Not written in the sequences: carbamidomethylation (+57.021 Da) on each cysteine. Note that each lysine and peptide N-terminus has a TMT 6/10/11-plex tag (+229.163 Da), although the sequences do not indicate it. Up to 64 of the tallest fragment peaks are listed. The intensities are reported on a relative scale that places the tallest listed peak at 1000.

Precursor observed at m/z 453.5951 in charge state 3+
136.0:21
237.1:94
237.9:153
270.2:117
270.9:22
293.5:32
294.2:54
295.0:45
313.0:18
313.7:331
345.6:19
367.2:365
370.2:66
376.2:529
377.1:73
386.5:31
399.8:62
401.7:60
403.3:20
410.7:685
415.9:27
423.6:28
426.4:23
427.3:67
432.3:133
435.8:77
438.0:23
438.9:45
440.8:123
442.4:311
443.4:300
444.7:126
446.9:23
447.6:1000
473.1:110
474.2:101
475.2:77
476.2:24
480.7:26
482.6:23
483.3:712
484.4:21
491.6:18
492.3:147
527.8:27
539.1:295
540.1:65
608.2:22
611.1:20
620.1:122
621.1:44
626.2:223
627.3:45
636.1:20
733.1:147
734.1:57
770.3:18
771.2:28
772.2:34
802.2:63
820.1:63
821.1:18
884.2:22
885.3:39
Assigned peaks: y1 376.2, y2 539.1, y2++ 270.2, y3 626.2, y3++ 313.7, y4++ 370.2, b2 415.9, b3 473.1, b3++ 237.1, b4 620.1, b5 733.1, b5++ 367.2, b6 820.1, b6++ 410.7, b7++ 492.3, y3-H2O 608.2, b7-H2O++ 483.3, prec-H2O+++ 447.6, immonium Y 136.0, y1 iso1 377.1, y2 iso1 540.1, b4 iso1 621.1, y3 iso1 627.3, b5 iso1 734.1, b6 iso1 821.1
Best match: DAGFLSYK [secure]
Mods: only the fixed ones | Elemental formula: C58[13C]8H101N11[15N]2O17 | Calculated monoisotopic mass: 1357.7647 Da | Mass error: -0.9 ppm | Share of listed intensity explained: 70% | Neutral mass: 1357.763 Da | Residues whose order the peaks leave open: D1-A2

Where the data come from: Material from Mus musculus was analysed. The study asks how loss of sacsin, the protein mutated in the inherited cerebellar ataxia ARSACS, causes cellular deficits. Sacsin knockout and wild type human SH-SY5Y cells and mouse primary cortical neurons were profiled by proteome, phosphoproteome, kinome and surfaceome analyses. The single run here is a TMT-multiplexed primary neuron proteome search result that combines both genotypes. The proteins had been digested by trypsin. For these spectra the fragmentation method was CID. Fragments were measured at unit resolution, so match them within 0.5 m/z.